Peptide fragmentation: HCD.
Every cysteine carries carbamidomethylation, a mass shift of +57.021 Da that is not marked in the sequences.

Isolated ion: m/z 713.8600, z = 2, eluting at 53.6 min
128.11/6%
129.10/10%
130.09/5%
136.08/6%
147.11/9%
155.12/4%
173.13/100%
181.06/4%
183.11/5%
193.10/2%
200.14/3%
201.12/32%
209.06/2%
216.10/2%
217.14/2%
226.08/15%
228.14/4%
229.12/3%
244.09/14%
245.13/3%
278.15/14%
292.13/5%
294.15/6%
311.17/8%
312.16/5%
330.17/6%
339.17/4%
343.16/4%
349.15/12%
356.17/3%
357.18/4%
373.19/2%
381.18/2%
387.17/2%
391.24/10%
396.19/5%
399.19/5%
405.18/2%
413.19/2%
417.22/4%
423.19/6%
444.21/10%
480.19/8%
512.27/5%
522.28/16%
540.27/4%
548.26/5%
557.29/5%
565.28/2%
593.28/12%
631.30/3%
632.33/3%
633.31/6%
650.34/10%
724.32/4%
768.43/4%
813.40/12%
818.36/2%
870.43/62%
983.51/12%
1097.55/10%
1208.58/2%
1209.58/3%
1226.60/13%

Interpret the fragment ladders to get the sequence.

The 2+ precursor ion, m/z 713.8600, has neutral mass 1425.705 Da.

Series: y; read from: C-terminus; start: water plus a proton (19.018):
y1 147.11: +128.09 = K
y2 278.15: +131.04 = M
y3 391.24: +113.09 = L/I
y4 522.28: +131.04 = M
y5 650.34: +128.06 = Q
y6 813.40: +163.06 = Y
y7 870.43: +57.03 = G
y8 983.51: +113.08 = L/I
y9 1097.55: +114.04 = N
y10 1226.60: +129.05 = E
Interval from the last y ion to the full peptide (MH+): 200.11 = a gap (could be L/I + S, or T + V, in either order)

b-ion series, N-terminus onward, starting at 1.007 (a proton):
b2 201.12: +200.11 = a gap (could be L/I + S, or T + V, in either order)
b3 330.17: +129.05 = E
b4 444.21: +114.04 = N
b5 557.29: +113.08 = L/I

Sequence with mass gaps: (200.11 Da)ENLGYQMLMK. Leu and Ile weigh the same, so both are written L.

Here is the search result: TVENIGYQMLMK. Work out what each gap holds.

200.11 = TV (calculated 200.116)
Total: 1425.700 Da calculated, 1425.705 Da from the precursor.

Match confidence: 99%
Matched peaks: [(147.11, "y(1)"), (278.15, "y(2)"), (391.24, "y(3)"), (522.28, "y(4)"), (650.34, "y(5)"), (813.40, "y(6)"), (870.43, "y(7)"), (983.51, "y(8)"), (1097.55, "y(9)"), (1226.60, "y(10)"), (201.12, "b(2)"), (330.17, "b(3)"), (444.21, "b(4)"), (557.29, "b(5)"), (129.10, "y(1)-18"), (130.09, "y(1)-17"), (633.31, "y(5)-17"), (1208.58, "y(10)-18"), (1209.58, "y(10)-17"), (183.11, "b(2)-18"), (312.16, "b(3)-18"), (540.27, "b(5)-17"), (173.13, "a(2)"), (200.14, "internal-NI-28"), (216.10, "internal-EN-28"), (217.14, "internal-ML-28"), (226.08, "internal-EN-18"), (228.14, "internal-NI"), (229.12, "internal-VE"), (244.09, "internal-EN"), (245.13, "internal-ML"), (292.13, "internal-YQ"), (339.17, "internal-ENI-18"), (343.16, "internal-VEN"), (349.15, "internal-GYQ"), (357.18, "internal-ENI"), (373.19, "internal-QML"), (480.19, "internal-GYQM"), (136.08, "immonium Y")]